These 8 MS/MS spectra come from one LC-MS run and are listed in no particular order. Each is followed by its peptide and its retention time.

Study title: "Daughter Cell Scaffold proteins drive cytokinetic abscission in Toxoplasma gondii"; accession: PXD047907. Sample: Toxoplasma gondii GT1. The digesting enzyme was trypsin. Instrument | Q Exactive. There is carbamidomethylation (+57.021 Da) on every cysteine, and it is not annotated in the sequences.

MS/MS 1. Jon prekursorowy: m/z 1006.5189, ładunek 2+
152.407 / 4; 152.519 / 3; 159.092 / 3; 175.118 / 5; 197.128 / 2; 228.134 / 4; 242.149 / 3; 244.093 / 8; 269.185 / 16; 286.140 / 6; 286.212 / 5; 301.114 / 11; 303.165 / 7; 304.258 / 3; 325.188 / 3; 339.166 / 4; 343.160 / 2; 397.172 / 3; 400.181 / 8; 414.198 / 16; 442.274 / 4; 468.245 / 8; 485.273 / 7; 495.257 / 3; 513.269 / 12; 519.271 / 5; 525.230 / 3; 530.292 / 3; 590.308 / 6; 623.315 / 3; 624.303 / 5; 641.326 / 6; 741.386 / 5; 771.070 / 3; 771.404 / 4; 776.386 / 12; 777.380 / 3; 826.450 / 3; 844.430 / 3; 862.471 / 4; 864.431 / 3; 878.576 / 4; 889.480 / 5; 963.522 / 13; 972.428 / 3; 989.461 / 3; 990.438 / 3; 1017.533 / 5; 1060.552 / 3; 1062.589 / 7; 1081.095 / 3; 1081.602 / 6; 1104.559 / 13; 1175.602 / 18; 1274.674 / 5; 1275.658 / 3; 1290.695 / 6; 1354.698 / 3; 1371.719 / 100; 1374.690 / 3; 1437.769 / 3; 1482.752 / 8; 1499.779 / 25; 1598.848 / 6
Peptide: LGDQVQPVASQIWACLAR
How sure: 99%
Ions assigned:
152.407 / 4 <none>; 152.519 / 3 <none>; 159.092 / 3 <imm. W>; 175.118 / 5 <y1>; 197.128 / 2 <internal-PV>; 228.134 / 4 <internal-QV>; 242.149 / 3 <internal-QI>; 244.093 / 8 <internal-DQ>; 269.185 / 16 <none>; 286.140 / 6 <b3>; 286.212 / 5 <none>; 301.114 / 11 <internal-GDQ>; 303.165 / 7 <none>; 304.258 / 3 <none>; 325.188 / 3 <internal-VQP>; 339.166 / 4 <none>; 343.160 / 2 <internal-DQV>; 397.172 / 3 <b4-NH3>; 400.181 / 8 <internal-GDQV>; 414.198 / 16 <b4>; 442.274 / 4 <none>; 468.245 / 8 <none>; 485.273 / 7 <a5>; 495.257 / 3 <b5-H2O>; 513.269 / 12 <b5>; 519.271 / 5 <y4>; 525.230 / 3 <none>; 530.292 / 3 <none>; 590.308 / 6 <y5>; 623.315 / 3 <b6-H2O>; 624.303 / 5 <b6-NH3>; 641.326 / 6 <b6>; 741.386 / 5 <y13-H2O^2>; 771.070 / 3 <none>; 771.404 / 4 <none>; 776.386 / 12 <y6>; 777.380 / 3 <none>; 826.450 / 3 <none>; 844.430 / 3 <none>; 862.471 / 4 <none>; 864.431 / 3 <none>; 878.576 / 4 <none>; 889.480 / 5 <y7>; 963.522 / 13 <none>; 972.428 / 3 <none>; 989.461 / 3 <none>; 990.438 / 3 <none>; 1017.533 / 5 <y8>; 1060.552 / 3 <none>; 1062.589 / 7 <none>; 1081.095 / 3 <none>; 1081.602 / 6 <none>; 1104.559 / 13 <y9>; 1175.602 / 18 <y10>; 1274.674 / 5 <y11>; 1275.658 / 3 <none>; 1290.695 / 6 <none>; 1354.698 / 3 <y12-NH3>; 1371.719 / 100 <y12>; 1374.690 / 3 <none>; 1437.769 / 3 <none>; 1482.752 / 8 <y13-NH3>; 1499.779 / 25 <y13>; 1598.848 / 6 <y14>
Retention time: 50.9 min

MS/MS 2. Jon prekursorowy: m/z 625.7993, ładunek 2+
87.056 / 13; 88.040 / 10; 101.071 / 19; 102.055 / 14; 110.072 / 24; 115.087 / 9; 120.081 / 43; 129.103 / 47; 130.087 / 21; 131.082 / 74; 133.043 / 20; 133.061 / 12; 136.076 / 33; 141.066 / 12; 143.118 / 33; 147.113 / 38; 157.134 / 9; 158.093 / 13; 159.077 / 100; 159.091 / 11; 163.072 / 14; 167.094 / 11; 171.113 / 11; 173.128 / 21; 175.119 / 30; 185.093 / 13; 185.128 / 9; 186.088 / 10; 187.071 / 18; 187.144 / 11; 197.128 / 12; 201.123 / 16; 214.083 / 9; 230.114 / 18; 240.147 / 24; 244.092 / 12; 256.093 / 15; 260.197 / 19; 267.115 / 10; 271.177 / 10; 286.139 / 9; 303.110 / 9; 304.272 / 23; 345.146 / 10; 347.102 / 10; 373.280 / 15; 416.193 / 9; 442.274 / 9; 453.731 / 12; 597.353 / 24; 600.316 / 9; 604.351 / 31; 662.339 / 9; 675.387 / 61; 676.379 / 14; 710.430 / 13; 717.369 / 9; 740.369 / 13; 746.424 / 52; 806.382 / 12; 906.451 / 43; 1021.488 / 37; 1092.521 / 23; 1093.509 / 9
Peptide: SAADCAACALLK
How sure: 99%
Ions assigned:
87.056 / 13 <none>; 88.040 / 10 <imm. D>; 101.071 / 19 <none>; 102.055 / 14 <none>; 110.072 / 24 <none>; 115.087 / 9 <none>; 120.081 / 43 <none>; 129.103 / 47 <y1-H2O>; 130.087 / 21 <y1-NH3>; 131.082 / 74 <a2>; 133.043 / 20 <imm. C(cam)>; 133.061 / 12 <none>; 136.076 / 33 <none>; 141.066 / 12 <b2-H2O>; 143.118 / 33 <none>; 147.113 / 38 <y1>; 157.134 / 9 <internal-AL-CO>; 158.093 / 13 <none>; 159.077 / 100 <b2>; 159.091 / 11 <none>; 163.072 / 14 <none>; 167.094 / 11 <none>; 171.113 / 11 <none>; 173.128 / 21 <none>; 175.119 / 30 <none>; 185.093 / 13 <none>; 185.128 / 9 <internal-AL>; 186.088 / 10 <none>; 187.071 / 18 <internal-AD>; 187.144 / 11 <none>; 197.128 / 12 <none>; 201.123 / 16 <none>; 214.083 / 9 <none>; 230.114 / 18 <b3>; 240.147 / 24 <none>; 244.092 / 12 <none>; 256.093 / 15 <none>; 260.197 / 19 <y2>; 267.115 / 10 <none>; 271.177 / 10 <none>; 286.139 / 9 <none>; 303.110 / 9 <internal-CAA>; 304.272 / 23 <none>; 345.146 / 10 <none>; 347.102 / 10 <internal-ADC>; 373.280 / 15 <y3>; 416.193 / 9 <internal-ACAL>; 442.274 / 9 <none>; 453.731 / 12 <y8^2>; 597.353 / 24 <none>; 600.316 / 9 <none>; 604.351 / 31 <y5>; 662.339 / 9 <none>; 675.387 / 61 <y6>; 676.379 / 14 <none>; 710.430 / 13 <none>; 717.369 / 9 <none>; 740.369 / 13 <none>; 746.424 / 52 <y7>; 806.382 / 12 <none>; 906.451 / 43 <y8>; 1021.488 / 37 <y9>; 1092.521 / 23 <y10>; 1093.509 / 9 <none>
Retention time: 32.9 min

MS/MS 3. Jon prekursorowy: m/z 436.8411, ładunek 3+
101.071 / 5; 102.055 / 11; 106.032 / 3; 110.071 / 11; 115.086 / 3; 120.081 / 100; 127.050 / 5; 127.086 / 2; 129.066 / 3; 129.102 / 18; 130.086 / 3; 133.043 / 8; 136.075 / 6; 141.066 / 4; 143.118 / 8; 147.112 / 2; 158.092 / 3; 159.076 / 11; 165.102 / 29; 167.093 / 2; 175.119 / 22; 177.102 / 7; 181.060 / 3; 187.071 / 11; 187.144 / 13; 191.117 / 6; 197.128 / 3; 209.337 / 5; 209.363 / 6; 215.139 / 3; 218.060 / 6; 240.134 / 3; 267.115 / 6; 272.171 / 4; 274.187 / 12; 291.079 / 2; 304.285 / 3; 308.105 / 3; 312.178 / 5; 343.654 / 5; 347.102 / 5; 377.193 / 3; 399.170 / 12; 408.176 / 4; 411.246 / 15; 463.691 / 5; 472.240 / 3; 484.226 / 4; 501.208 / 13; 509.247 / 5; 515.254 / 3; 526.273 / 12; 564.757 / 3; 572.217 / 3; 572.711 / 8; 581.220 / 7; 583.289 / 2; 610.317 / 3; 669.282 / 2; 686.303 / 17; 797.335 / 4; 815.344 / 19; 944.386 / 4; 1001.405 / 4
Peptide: FCGEECDHVR
How sure: 99%
Ions assigned:
101.071 / 5 <none>; 102.055 / 11 <imm. E>; 106.032 / 3 <none>; 110.071 / 11 <imm. H>; 115.086 / 3 <none>; 120.081 / 100 <imm. F>; 127.050 / 5 <none>; 127.086 / 2 <none>; 129.066 / 3 <none>; 129.102 / 18 <none>; 130.086 / 3 <none>; 133.043 / 8 <imm. C(cam)>; 136.075 / 6 <none>; 141.066 / 4 <none>; 143.118 / 8 <none>; 147.112 / 2 <none>; 158.092 / 3 <y1-NH3>; 159.076 / 11 <internal-GE-CO>; 165.102 / 29 <none>; 167.093 / 2 <none>; 175.119 / 22 <y1>; 177.102 / 7 <none>; 181.060 / 3 <none>; 187.071 / 11 <internal-GE>; 187.144 / 13 <none>; 191.117 / 6 <none>; 197.128 / 3 <none>; 209.337 / 5 <none>; 209.363 / 6 <none>; 215.139 / 3 <none>; 218.060 / 6 <internal-CG>; 240.134 / 3 <none>; 267.115 / 6 <none>; 272.171 / 4 <none>; 274.187 / 12 <y2>; 291.079 / 2 <none>; 304.285 / 3 <none>; 308.105 / 3 <b2>; 312.178 / 5 <none>; 343.654 / 5 <y5^2>; 347.102 / 5 <internal-CGE>; 377.193 / 3 <none>; 399.170 / 12 <y6-H2O^2>; 408.176 / 4 <y6^2>; 411.246 / 15 <y3>; 463.691 / 5 <y7-H2O^2>; 472.240 / 3 <none>; 484.226 / 4 <none>; 501.208 / 13 <y8^2>; 509.247 / 5 <y4-NH3>; 515.254 / 3 <none>; 526.273 / 12 <y4>; 564.757 / 3 <none>; 572.217 / 3 <y9-H2O^2>; 572.711 / 8 <y9-NH3^2>; 581.220 / 7 <y9^2>; 583.289 / 2 <none>; 610.317 / 3 <none>; 669.282 / 2 <y5-NH3>; 686.303 / 17 <y5>; 797.335 / 4 <y6-H2O>; 815.344 / 19 <y6>; 944.386 / 4 <y7>; 1001.405 / 4 <y8>
Retention time: 16.2 min

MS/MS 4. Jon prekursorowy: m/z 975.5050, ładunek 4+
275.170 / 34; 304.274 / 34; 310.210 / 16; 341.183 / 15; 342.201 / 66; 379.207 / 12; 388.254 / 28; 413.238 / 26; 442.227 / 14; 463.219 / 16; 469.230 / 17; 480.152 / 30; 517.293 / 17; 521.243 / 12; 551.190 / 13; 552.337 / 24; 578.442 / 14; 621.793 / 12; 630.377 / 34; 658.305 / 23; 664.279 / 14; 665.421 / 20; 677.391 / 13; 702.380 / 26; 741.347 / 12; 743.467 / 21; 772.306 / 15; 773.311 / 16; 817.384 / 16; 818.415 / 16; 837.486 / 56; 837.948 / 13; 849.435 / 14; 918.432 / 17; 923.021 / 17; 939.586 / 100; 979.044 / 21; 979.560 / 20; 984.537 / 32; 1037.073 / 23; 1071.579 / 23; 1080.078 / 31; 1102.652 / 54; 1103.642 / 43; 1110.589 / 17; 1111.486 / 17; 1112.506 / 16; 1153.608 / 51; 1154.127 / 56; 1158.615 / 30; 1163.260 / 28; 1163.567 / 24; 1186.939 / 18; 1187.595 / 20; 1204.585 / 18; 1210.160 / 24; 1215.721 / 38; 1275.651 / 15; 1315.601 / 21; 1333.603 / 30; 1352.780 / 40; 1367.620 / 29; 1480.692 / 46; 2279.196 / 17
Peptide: DIIACGFDPDKTFIFSDLSYIQHLYPVILEIQK
How sure: 99%
Ions assigned:
275.170 / 34 <y2>; 304.274 / 34 <none>; 310.210 / 16 <internal-PVI>; 341.183 / 15 <internal-PDK>; 342.201 / 66 <b3>; 379.207 / 12 <internal-IQH>; 388.254 / 28 <y3>; 413.238 / 26 <b4>; 442.227 / 14 <internal-PDKT>; 463.219 / 16 <internal-IFSD>; 469.230 / 17 <none>; 480.152 / 30 <internal-CGFD>; 517.293 / 17 <y4>; 521.243 / 12 <none>; 551.190 / 13 <none>; 552.337 / 24 <internal-PVILE>; 578.442 / 14 <none>; 621.793 / 12 <none>; 630.377 / 34 <y5>; 658.305 / 23 <b12-H2O^2>; 664.279 / 14 <none>; 665.421 / 20 <internal-PVILEI>; 677.391 / 13 <none>; 702.380 / 26 <internal-PDKTFI>; 741.347 / 12 <none>; 743.467 / 21 <y6>; 772.306 / 15 <none>; 773.311 / 16 <none>; 817.384 / 16 <none>; 818.415 / 16 <none>; 837.486 / 56 <none>; 837.948 / 13 <none>; 849.435 / 14 <none>; 918.432 / 17 <none>; 923.021 / 17 <none>; 939.586 / 100 <y8>; 979.044 / 21 <y16^2>; 979.560 / 20 <none>; 984.537 / 32 <none>; 1037.073 / 23 <none>; 1071.579 / 23 <y18-NH3^2>; 1080.078 / 31 <y18^2>; 1102.652 / 54 <y9>; 1103.642 / 43 <none>; 1110.589 / 17 <none>; 1111.486 / 17 <none>; 1112.506 / 16 <none>; 1153.608 / 51 <y19^2>; 1154.127 / 56 <none>; 1158.615 / 30 <none>; 1163.260 / 28 <none>; 1163.567 / 24 <none>; 1186.939 / 18 <none>; 1187.595 / 20 <none>; 1204.585 / 18 <none>; 1210.160 / 24 <y20^2>; 1215.721 / 38 <y10>; 1275.651 / 15 <none>; 1315.601 / 21 <b12-H2O>; 1333.603 / 30 <b12>; 1352.780 / 40 <y11>; 1367.620 / 29 <none>; 1480.692 / 46 <b13>; 2279.196 / 17 <none>
Retention time: 65.3 min

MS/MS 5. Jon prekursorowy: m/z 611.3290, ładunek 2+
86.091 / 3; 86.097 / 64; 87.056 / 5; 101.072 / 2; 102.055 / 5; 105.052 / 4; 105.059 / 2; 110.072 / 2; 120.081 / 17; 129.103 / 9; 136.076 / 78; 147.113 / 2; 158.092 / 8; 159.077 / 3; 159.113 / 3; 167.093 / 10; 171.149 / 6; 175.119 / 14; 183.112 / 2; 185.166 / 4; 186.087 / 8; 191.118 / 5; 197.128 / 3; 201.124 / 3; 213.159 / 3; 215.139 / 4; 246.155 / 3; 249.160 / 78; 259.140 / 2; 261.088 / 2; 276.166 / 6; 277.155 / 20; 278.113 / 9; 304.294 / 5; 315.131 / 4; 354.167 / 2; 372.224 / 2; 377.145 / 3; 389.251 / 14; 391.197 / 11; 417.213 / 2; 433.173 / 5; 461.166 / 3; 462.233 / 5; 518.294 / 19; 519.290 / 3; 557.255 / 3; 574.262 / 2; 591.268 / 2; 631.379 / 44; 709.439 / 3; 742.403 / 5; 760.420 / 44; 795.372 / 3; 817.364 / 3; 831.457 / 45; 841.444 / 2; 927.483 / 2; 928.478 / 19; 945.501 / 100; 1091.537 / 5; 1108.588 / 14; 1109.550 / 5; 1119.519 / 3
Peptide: LYNAEIELTR
How sure: 99%
Ions assigned:
86.091 / 3 <none>; 86.097 / 64 <imm. L/I>; 87.056 / 5 <imm. N>; 101.072 / 2 <none>; 102.055 / 5 <imm. E>; 105.052 / 4 <none>; 105.059 / 2 <none>; 110.072 / 2 <none>; 120.081 / 17 <none>; 129.103 / 9 <none>; 136.076 / 78 <imm. Y>; 147.113 / 2 <none>; 158.092 / 8 <y1-NH3>; 159.077 / 3 <none>; 159.113 / 3 <none>; 167.093 / 10 <none>; 171.149 / 6 <none>; 175.119 / 14 <y1>; 183.112 / 2 <none>; 185.166 / 4 <none>; 186.087 / 8 <internal-NA>; 191.118 / 5 <none>; 197.128 / 3 <internal-LT-H2O>; 201.124 / 3 <none>; 213.159 / 3 <none>; 215.139 / 4 <internal-LT>; 246.155 / 3 <none>; 249.160 / 78 <a2>; 259.140 / 2 <none>; 261.088 / 2 <none>; 276.166 / 6 <y2>; 277.155 / 20 <b2>; 278.113 / 9 <internal-YN>; 304.294 / 5 <none>; 315.131 / 4 <internal-NAE>; 354.167 / 2 <none>; 372.224 / 2 <y3-NH3>; 377.145 / 3 <none>; 389.251 / 14 <y3>; 391.197 / 11 <b3>; 417.213 / 2 <none>; 433.173 / 5 <none>; 461.166 / 3 <none>; 462.233 / 5 <b4>; 518.294 / 19 <y4>; 519.290 / 3 <none>; 557.255 / 3 <none>; 574.262 / 2 <none>; 591.268 / 2 <none>; 631.379 / 44 <y5>; 709.439 / 3 <none>; 742.403 / 5 <y6-H2O>; 760.420 / 44 <y6>; 795.372 / 3 <none>; 817.364 / 3 <none>; 831.457 / 45 <y7>; 841.444 / 2 <none>; 927.483 / 2 <y8-H2O>; 928.478 / 19 <b8-H2O>; 945.501 / 100 <y8>; 1091.537 / 5 <y9-NH3>; 1108.588 / 14 <none>; 1109.550 / 5 <none>; 1119.519 / 3 <none>
Retention time: 33.9 min

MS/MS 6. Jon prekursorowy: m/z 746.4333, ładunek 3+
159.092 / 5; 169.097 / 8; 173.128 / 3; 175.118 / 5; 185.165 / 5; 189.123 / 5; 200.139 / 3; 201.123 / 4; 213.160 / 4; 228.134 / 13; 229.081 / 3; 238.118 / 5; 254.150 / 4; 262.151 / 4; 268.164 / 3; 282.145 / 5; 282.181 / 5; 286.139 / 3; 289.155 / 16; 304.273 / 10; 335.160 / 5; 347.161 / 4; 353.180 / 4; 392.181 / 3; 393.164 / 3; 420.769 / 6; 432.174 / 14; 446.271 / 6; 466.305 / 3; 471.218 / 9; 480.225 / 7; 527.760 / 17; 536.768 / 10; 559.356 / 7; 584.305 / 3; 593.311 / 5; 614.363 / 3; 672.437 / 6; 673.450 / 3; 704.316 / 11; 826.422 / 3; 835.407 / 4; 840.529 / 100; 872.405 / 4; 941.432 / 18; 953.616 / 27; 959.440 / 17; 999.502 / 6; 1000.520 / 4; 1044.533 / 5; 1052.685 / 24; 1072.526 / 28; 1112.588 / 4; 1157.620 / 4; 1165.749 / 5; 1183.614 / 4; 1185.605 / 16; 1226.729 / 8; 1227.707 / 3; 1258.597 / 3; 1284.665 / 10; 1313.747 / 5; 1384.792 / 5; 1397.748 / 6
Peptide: SREETTPASLLVLPALLALSR
How sure: 99%
Ions assigned:
159.092 / 5 <none>; 169.097 / 8 <internal-PA>; 173.128 / 3 <internal-SL-CO>; 175.118 / 5 <y1>; 185.165 / 5 <internal-LV-CO>; 189.123 / 5 <none>; 200.139 / 3 <none>; 201.123 / 4 <internal-SL>; 213.160 / 4 <internal-LV>; 228.134 / 13 <none>; 229.081 / 3 <none>; 238.118 / 5 <none>; 254.150 / 4 <none>; 262.151 / 4 <y2>; 268.164 / 3 <none>; 282.145 / 5 <none>; 282.181 / 5 <internal-LPA>; 286.139 / 3 <none>; 289.155 / 16 <none>; 304.273 / 10 <none>; 335.160 / 5 <none>; 347.161 / 4 <none>; 353.180 / 4 <none>; 392.181 / 3 <b7-H2O^2>; 393.164 / 3 <none>; 420.769 / 6 <y8^2>; 432.174 / 14 <none>; 446.271 / 6 <y4>; 466.305 / 3 <internal-PALLA>; 471.218 / 9 <b9-H2O^2>; 480.225 / 7 <b9^2>; 527.760 / 17 <b10-H2O^2>; 536.768 / 10 <b10^2>; 559.356 / 7 <y5>; 584.305 / 3 <b11-H2O^2>; 593.311 / 5 <b11^2>; 614.363 / 3 <none>; 672.437 / 6 <y6>; 673.450 / 3 <none>; 704.316 / 11 <b6>; 826.422 / 3 <none>; 835.407 / 4 <none>; 840.529 / 100 <y8>; 872.405 / 4 <b8>; 941.432 / 18 <b9-H2O>; 953.616 / 27 <y9>; 959.440 / 17 <b9>; 999.502 / 6 <none>; 1000.520 / 4 <none>; 1044.533 / 5 <a10>; 1052.685 / 24 <y10>; 1072.526 / 28 <b10>; 1112.588 / 4 <none>; 1157.620 / 4 <a11>; 1165.749 / 5 <y11>; 1183.614 / 4 <none>; 1185.605 / 16 <b11>; 1226.729 / 8 <none>; 1227.707 / 3 <none>; 1258.597 / 3 <none>; 1284.665 / 10 <b12>; 1313.747 / 5 <none>; 1384.792 / 5 <none>; 1397.748 / 6 <b13>
Retention time: 57.3 min

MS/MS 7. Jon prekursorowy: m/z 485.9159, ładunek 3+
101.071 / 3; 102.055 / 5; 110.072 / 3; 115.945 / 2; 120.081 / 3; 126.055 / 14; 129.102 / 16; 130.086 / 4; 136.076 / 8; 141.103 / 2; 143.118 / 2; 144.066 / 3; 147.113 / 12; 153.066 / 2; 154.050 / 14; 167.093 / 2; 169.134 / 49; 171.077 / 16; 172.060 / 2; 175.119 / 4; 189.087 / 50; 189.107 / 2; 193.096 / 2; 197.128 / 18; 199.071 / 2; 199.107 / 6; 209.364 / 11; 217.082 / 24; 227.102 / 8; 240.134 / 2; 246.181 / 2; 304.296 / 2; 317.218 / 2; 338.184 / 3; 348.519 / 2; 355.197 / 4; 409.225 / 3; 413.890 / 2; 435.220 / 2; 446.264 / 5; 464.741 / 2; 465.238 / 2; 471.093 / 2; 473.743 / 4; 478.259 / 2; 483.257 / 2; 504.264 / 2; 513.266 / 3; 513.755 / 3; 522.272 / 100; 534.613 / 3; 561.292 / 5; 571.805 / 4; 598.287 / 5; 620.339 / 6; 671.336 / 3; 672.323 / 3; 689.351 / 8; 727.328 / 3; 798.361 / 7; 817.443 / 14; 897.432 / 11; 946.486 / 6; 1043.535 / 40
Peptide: SEPVPEKQDEAVK
How sure: 99%
Ions assigned:
101.071 / 3 <imm. Q>; 102.055 / 5 <imm. E>; 110.072 / 3 <none>; 115.945 / 2 <none>; 120.081 / 3 <none>; 126.055 / 14 <none>; 129.102 / 16 <y1-H2O>; 130.086 / 4 <y1-NH3>; 136.076 / 8 <none>; 141.103 / 2 <none>; 143.118 / 2 <none>; 144.066 / 3 <none>; 147.113 / 12 <y1>; 153.066 / 2 <none>; 154.050 / 14 <none>; 167.093 / 2 <none>; 169.134 / 49 <internal-PV-CO>; 171.077 / 16 <none>; 172.060 / 2 <none>; 175.119 / 4 <none>; 189.087 / 50 <a2>; 189.107 / 2 <none>; 193.096 / 2 <none>; 197.128 / 18 <internal-PV>; 199.071 / 2 <b2-H2O>; 199.107 / 6 <internal-EP-CO>; 209.364 / 11 <none>; 217.082 / 24 <b2>; 227.102 / 8 <internal-EP>; 240.134 / 2 <none>; 246.181 / 2 <y2>; 304.296 / 2 <none>; 317.218 / 2 <y3>; 338.184 / 3 <none>; 348.519 / 2 <none>; 355.197 / 4 <internal-PEK>; 409.225 / 3 <y7^2>; 413.890 / 2 <y11^3>; 435.220 / 2 <none>; 446.264 / 5 <y4>; 464.741 / 2 <y8-H2O^2>; 465.238 / 2 <y8-NH3^2>; 471.093 / 2 <none>; 473.743 / 4 <y8^2>; 478.259 / 2 <none>; 483.257 / 2 <internal-PEKQ>; 504.264 / 2 <none>; 513.266 / 3 <y9-H2O^2>; 513.755 / 3 <y9-NH3^2>; 522.272 / 100 <y9^2>; 534.613 / 3 <none>; 561.292 / 5 <y5>; 571.805 / 4 <y10^2>; 598.287 / 5 <internal-PEKQD>; 620.339 / 6 <y11^2>; 671.336 / 3 <y6-H2O>; 672.323 / 3 <y6-NH3>; 689.351 / 8 <y6>; 727.328 / 3 <internal-PEKQDE>; 798.361 / 7 <none>; 817.443 / 14 <y7>; 897.432 / 11 <none>; 946.486 / 6 <y8>; 1043.535 / 40 <y9>
Retention time: 15.2 min

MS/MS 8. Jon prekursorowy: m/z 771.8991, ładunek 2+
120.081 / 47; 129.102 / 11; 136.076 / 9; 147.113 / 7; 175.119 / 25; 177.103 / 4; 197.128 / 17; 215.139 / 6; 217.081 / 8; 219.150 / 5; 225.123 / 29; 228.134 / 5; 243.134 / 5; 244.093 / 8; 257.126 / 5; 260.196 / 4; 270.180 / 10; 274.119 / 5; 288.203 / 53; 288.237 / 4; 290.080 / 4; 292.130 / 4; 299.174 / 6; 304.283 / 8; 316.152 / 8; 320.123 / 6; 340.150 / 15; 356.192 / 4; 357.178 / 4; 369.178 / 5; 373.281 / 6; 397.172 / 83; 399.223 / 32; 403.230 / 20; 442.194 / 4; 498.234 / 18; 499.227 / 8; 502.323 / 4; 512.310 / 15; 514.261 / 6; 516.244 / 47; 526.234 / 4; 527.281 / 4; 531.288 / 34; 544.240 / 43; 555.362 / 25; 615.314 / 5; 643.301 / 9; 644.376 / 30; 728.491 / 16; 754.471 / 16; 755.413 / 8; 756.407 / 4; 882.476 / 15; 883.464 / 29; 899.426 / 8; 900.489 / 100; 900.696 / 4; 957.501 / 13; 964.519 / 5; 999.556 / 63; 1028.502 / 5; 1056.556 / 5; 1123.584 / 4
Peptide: (pyro)-QLDGFVQQIQDLR
How sure: 99%
Ions assigned:
120.081 / 47 <imm. F>; 129.102 / 11 <none>; 136.076 / 9 <none>; 147.113 / 7 <none>; 175.119 / 25 <y1>; 177.103 / 4 <none>; 197.128 / 17 <a2>; 215.139 / 6 <none>; 217.081 / 8 <none>; 219.150 / 5 <none>; 225.123 / 29 <b2>; 228.134 / 5 <internal-VQ>; 243.134 / 5 <none>; 244.093 / 8 <internal-QD>; 257.126 / 5 <internal-QQ>; 260.196 / 4 <none>; 270.180 / 10 <none>; 274.119 / 5 <none>; 288.203 / 53 <y2>; 288.237 / 4 <none>; 290.080 / 4 <none>; 292.130 / 4 <none>; 299.174 / 6 <none>; 304.283 / 8 <none>; 316.152 / 8 <none>; 320.123 / 6 <internal-DGF>; 340.150 / 15 <b3>; 356.192 / 4 <internal-VQQ>; 357.178 / 4 <internal-IQD>; 369.178 / 5 <a4>; 373.281 / 6 <none>; 397.172 / 83 <b4>; 399.223 / 32 <none>; 403.230 / 20 <y3>; 442.194 / 4 <none>; 498.234 / 18 <none>; 499.227 / 8 <none>; 502.323 / 4 <none>; 512.310 / 15 <none>; 514.261 / 6 <y4-NH3>; 516.244 / 47 <a5>; 526.234 / 4 <b5-H2O>; 527.281 / 4 <none>; 531.288 / 34 <y4>; 544.240 / 43 <b5>; 555.362 / 25 <none>; 615.314 / 5 <none>; 643.301 / 9 <none>; 644.376 / 30 <y5>; 728.491 / 16 <none>; 754.471 / 16 <none>; 755.413 / 8 <none>; 756.407 / 4 <none>; 882.476 / 15 <y7-H2O>; 883.464 / 29 <y7-NH3>; 899.426 / 8 <b8>; 900.489 / 100 <y7>; 900.696 / 4 <none>; 957.501 / 13 <none>; 964.519 / 5 <none>; 999.556 / 63 <y8>; 1028.502 / 5 <none>; 1056.556 / 5 <none>; 1123.584 / 4 <none>
Retention time: 58.6 min